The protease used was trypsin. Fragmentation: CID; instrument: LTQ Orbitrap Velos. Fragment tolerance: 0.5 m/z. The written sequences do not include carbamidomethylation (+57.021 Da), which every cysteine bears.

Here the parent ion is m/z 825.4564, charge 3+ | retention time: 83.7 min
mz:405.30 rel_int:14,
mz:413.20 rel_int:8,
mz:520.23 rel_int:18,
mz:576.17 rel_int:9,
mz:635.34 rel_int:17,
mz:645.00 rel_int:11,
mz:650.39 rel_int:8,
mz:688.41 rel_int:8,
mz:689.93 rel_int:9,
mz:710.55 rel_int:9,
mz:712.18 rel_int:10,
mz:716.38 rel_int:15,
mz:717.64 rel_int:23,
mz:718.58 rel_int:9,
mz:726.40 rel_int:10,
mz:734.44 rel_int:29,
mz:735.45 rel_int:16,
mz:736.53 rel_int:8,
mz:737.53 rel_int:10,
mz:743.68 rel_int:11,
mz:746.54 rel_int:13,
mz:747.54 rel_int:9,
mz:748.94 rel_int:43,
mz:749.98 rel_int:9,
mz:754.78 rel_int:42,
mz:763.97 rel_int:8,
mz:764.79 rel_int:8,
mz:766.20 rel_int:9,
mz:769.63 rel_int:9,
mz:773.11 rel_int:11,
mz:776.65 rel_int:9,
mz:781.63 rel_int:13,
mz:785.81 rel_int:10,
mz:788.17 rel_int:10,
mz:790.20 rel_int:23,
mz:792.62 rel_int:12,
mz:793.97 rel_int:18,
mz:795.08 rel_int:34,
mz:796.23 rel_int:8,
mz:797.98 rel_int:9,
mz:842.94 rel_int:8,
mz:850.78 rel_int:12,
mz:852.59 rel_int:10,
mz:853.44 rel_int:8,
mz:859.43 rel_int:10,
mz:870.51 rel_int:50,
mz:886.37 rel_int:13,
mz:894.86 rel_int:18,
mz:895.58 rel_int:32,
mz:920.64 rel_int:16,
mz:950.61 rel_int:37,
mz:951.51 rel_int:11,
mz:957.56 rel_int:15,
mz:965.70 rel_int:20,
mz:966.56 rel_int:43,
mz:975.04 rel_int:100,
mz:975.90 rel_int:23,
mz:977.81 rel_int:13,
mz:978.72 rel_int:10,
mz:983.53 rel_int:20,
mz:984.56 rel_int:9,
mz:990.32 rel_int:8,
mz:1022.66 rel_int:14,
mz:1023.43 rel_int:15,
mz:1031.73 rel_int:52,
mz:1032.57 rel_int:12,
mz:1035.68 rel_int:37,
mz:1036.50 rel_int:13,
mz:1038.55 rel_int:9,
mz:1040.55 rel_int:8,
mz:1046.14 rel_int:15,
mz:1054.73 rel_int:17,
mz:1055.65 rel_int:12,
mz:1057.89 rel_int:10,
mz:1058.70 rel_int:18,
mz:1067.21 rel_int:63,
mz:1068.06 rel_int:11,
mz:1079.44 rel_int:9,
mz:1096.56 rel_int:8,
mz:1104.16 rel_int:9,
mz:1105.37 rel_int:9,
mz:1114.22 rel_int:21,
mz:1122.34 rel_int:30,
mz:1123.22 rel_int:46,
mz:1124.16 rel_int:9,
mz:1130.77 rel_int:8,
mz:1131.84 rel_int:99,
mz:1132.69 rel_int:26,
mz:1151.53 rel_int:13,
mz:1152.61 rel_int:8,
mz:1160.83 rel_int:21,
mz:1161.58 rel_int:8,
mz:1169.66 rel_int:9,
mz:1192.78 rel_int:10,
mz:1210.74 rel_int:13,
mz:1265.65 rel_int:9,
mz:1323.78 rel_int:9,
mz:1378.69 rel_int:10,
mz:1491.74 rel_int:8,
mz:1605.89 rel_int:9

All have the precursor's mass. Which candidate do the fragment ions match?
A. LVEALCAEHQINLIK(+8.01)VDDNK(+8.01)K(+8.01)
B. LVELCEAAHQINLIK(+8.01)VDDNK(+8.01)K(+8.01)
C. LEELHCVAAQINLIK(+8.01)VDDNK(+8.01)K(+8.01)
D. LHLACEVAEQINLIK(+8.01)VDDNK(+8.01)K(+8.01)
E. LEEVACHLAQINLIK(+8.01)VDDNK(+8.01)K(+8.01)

Option A. b and y ions matched to peaks: 30 for A, 25 for B, 21 for C, 23 for D and 22 for E.

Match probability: 0.99
Matched peaks:
975.04 → y16^2
1131.84 → y19^2
1067.21 → y18^2
1031.73 → y17^2
870.51 → y7
754.78 → y19^3
1035.68 → b18^2
795.08 → y13^2
734.44 → y6
1160.83 → b20^2
983.53 → y8
520.23 → y4
635.34 → y5
920.64 → b16^2
735.45 → y6 M+1
716.38 → y6-18
1023.43 → b9
405.30 → y3
1151.53 → b10
886.37 → b8
746.54 → b13^2
1210.74 → y10
859.43 → y14^2
1378.69 → b12
726.40 → y12^2
984.56 → y8 M+1
689.93 → b12^2
1323.78 → y11
576.17 → b10^2
1152.61 → b10 M+1
1491.74 → b13
1096.56 → y9
413.20 → b4